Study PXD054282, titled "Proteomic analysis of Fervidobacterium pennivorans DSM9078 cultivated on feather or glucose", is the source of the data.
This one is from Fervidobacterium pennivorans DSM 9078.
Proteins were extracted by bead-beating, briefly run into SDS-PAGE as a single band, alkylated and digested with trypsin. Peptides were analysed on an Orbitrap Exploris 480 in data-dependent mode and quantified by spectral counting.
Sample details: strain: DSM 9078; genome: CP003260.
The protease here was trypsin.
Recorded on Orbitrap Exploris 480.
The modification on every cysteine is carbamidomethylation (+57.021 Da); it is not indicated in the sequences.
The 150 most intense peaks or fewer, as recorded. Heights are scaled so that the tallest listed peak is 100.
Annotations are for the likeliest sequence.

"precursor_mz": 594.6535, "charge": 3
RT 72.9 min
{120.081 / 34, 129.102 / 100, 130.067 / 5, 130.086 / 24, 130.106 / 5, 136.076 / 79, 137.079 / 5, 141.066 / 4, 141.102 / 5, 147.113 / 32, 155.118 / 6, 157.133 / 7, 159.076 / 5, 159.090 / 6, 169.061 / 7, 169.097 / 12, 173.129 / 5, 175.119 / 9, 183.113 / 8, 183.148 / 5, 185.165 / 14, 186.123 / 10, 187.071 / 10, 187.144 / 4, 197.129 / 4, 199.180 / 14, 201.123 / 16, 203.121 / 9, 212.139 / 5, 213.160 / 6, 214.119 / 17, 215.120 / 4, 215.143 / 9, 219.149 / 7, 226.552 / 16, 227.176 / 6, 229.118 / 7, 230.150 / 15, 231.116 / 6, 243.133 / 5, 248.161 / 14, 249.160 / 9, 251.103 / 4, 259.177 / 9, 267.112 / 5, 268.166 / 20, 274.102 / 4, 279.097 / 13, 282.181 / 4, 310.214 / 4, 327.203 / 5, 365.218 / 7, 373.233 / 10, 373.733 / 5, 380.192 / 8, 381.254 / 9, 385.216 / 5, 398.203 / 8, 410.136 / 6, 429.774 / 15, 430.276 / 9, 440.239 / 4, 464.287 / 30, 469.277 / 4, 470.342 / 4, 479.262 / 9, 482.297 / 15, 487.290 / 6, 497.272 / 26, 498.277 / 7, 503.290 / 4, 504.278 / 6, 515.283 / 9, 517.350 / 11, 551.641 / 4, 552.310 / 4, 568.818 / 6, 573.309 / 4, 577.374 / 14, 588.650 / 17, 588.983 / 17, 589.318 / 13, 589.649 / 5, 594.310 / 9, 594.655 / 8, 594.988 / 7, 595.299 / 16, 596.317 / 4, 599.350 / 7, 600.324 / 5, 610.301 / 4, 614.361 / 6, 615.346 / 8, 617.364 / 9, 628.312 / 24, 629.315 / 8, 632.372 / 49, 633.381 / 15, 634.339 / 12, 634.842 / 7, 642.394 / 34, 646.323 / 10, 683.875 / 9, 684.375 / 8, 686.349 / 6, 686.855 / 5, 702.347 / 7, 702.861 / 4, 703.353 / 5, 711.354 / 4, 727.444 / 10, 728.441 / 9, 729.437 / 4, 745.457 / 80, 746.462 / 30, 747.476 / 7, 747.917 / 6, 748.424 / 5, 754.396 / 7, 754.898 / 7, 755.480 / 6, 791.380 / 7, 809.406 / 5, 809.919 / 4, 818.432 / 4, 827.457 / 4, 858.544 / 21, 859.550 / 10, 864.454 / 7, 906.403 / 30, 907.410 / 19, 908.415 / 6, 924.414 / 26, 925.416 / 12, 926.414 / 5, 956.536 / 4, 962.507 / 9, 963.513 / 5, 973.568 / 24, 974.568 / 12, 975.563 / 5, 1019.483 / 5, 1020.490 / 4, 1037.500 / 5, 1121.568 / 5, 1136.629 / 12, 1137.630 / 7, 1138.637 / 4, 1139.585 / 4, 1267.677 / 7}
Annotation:
| m/z | ion |
|---|---|
| 147.113 | y1 |
| 248.161 | y2 |
| 517.350 | y4 |
| 259.177 | y4^2+ |
| 632.372 | y5 |
| 745.457 | y6 |
| 373.233 | y6^2+ |
| 858.544 | y7 |
| 429.774 | y7^2+ |
| 973.568 | y8 |
| 487.290 | y8^2+ |
| 1136.629 | y9 |
| 568.818 | y9^2+ |
| 1267.677 | y10 |
| 634.339 | y10^2+ |
| 683.875 | y11^2+ |
| 747.917 | y12^2+ |
| 551.641 | y14^3+ |
| 187.071 | b2 |
| 515.283 | b5 |
| 646.323 | b6 |
| 924.414 | b8 |
| 1037.500 | b9 |
| 711.354 | b12^2+ |
| 818.432 | b14^2+ |
| 129.102 | y1-H2O |
| 130.086 | y1-NH3 |
| 230.150 | y2-H2O |
| 614.361 | y5-H2O |
| 615.346 | y5-NH3 |
| 727.444 | y6-H2O |
| 956.536 | y8-NH3 |
| 169.061 | b2-H2O |
| 398.203 | b4-H2O |
| 497.272 | b5-H2O |
| 628.312 | b6-H2O |
| 791.380 | b7-H2O |
| 906.403 | b8-H2O |
| 1019.483 | b9-H2O |
| 702.347 | b12-H2O^2+ |
| 809.919 | b14-NH3^2+ |
| 159.076 | a2 |
| 588.650 | p-H2O^3+ |
| 594.655 | p^3+ |
| 199.180 | IL-CO internal |
| 201.123 | DI-CO internal |
| 203.121 | VM-CO internal |
| 227.176 | IL internal |
| 229.118 | DI internal |
| 231.116 | VM internal |
| 251.103 | YD-CO internal |
| 279.097 | YD internal |
| 410.136 | MYD internal |
| 136.076 | imm(Y) |
| 130.106 | y1-H2O isotope |
| 137.079 | imm(Y) isotope |
| 373.733 | y6^2+ isotope |
| 430.276 | y7^2+ isotope |
| 498.277 | b5-H2O isotope |
| 588.983 | p-H2O^3+ isotope |
| 589.318 | p-H2O^3+ 2nd isotope |
| 589.649 | p-H2O^3+ 3rd isotope |
| 594.988 | p^3+ isotope |
| 629.315 | b6-H2O isotope |
| 633.381 | y5 isotope |
| 634.842 | y10^2+ isotope |
| 684.375 | y11^2+ isotope |
| 728.441 | y6-H2O isotope |
| 746.462 | y6 isotope |
| 748.424 | y12^2+ isotope |
| 859.550 | y7 isotope |
| 907.410 | b8-H2O isotope |
| 908.415 | b8-H2O 2nd isotope |
| 925.416 | b8 isotope |
| 926.414 | b8 2nd isotope |
| 974.568 | y8 isotope |
| 1020.490 | b9-H2O isotope |
| 1137.630 | y9 isotope |
| 1138.637 | y9 2nd isotope |
Possible identities:
  EGTKVMYDILDRITK | 0.99
PTMs: none; Theoretical neutral mass: 1780.9393 Da; Precursor error: -0.4 ppm; Protein match: NADH:ubiquinone oxidoreductase, NADH-binding (51 kD) subunit (Ferpe_1118, H9UCH6); Position in protein: 465-479; Species: Fervidobacterium pennivorans; Neutral mass: 1780.939 Da